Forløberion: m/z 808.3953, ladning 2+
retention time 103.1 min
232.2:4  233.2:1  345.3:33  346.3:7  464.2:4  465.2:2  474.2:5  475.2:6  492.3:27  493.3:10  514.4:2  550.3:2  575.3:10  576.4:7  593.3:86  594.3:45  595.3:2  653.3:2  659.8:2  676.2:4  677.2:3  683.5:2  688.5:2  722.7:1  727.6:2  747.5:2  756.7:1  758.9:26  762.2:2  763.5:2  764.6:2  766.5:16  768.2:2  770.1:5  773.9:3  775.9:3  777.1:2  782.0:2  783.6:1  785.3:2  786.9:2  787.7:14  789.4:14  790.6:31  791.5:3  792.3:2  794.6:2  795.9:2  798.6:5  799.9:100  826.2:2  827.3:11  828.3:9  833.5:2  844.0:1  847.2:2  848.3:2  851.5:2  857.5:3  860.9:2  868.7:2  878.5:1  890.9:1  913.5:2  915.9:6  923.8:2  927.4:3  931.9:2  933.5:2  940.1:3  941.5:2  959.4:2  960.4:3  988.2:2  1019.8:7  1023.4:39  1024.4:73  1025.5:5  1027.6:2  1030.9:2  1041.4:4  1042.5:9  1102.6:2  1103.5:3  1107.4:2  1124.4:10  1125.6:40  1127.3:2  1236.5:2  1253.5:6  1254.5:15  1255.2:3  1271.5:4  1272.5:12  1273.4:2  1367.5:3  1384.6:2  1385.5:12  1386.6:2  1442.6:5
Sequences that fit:
  [TMT6plex]-DFTPVC[Trioxidation]TTELGR [probable]
Modifications: a TMT 6/10/11-plex tag on the N-terminus and trioxidation on C6; Elemental formula: C65[13C]4H111N16[15N]O25S; Calculated monoisotopic mass: 1614.7762 Da; Backbone bonds with an ion: 6 of 11; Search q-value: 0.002; Observed mass: 1614.776 Da
Annotated peaks: y(2) at 232.2, y(3) at 345.3, y(7) at 827.3, y(9) at 1023.4, b(2) at 492.3, b(3) at 593.3, b(5) at 789.4, b(7) at 1041.4, b(10) at 1384.6, y(10)-NH3 at 1107.4, y(11)-NH3 at 1254.5, b(2)-NH3 at 475.2, a(2) at 464.2, y(5) or b(3)-H2O at 575.3, y(10) or b(8)-H2O at 1124.4, b(2) 13C at 493.3

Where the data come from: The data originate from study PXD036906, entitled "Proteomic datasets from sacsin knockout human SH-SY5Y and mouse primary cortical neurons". Sampled organism(s): Mus musculus. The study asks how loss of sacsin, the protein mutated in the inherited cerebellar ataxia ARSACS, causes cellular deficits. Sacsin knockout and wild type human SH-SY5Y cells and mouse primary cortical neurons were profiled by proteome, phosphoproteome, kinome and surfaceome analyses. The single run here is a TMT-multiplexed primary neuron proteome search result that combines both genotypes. Lysates acetone precipitated, reduced, alkylated, trypsin digested, TMT labelled and mixed, high pH reversed-phase fractionated into 24 concatenated fractions; nanoLC C18 on Orbitrap Fusion Lumos in SPS-MS3 mode. Peptides were generated by digestion with trypsin. How were the ions fragmented? By CID. MS2 resolution: low (0.5 m/z tolerance).